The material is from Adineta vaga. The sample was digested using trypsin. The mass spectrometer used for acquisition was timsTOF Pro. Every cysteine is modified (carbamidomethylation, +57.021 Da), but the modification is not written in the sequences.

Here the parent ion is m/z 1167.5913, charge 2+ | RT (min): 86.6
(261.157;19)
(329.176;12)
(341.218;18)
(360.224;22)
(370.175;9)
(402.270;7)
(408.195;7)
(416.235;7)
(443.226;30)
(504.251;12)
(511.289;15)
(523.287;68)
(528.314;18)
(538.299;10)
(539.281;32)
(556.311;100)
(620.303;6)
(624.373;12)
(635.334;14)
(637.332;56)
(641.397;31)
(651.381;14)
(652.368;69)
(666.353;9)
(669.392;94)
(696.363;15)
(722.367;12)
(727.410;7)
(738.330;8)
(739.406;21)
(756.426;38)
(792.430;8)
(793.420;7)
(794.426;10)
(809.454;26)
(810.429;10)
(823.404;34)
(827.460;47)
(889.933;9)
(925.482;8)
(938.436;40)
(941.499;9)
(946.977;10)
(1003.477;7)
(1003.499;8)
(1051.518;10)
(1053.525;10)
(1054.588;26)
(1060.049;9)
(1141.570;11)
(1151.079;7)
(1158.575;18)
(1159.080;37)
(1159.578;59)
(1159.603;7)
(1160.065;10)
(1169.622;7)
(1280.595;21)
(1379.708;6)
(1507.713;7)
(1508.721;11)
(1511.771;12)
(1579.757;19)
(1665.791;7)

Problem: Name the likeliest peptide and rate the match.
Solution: TNLNLLSANLDEVDWIYVNK (confidence 90%)

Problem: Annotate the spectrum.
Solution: [(261.157, "y2"), (360.224, "y3"), (523.287, "y4"), (1280.595, "y10"), (1507.713, "y12"), (1665.791, "y14"), (1003.499, "y17^2"), (1060.049, "y18^2"), (329.176, "b3"), (443.226, "b4"), (556.311, "b5"), (669.392, "b6"), (756.426, "b7"), (827.460, "b8"), (941.499, "b9"), (1054.588, "b10"), (1169.622, "b11"), (538.299, "b5-H2O"), (539.281, "b5-NH3"), (651.381, "b6-H2O"), (652.368, "b6-NH3"), (739.406, "b7-NH3"), (809.454, "b8-H2O"), (810.429, "b8-NH3"), (1379.708, "b13-H2O"), (528.314, "a5"), (641.397, "a6"), (1158.575, "parent-H2O^2"), (1159.080, "parent-NH3^2"), (341.218, "internal LNL"), (1159.578, "parent-NH3^2+i"), (1508.721, "y12+i")]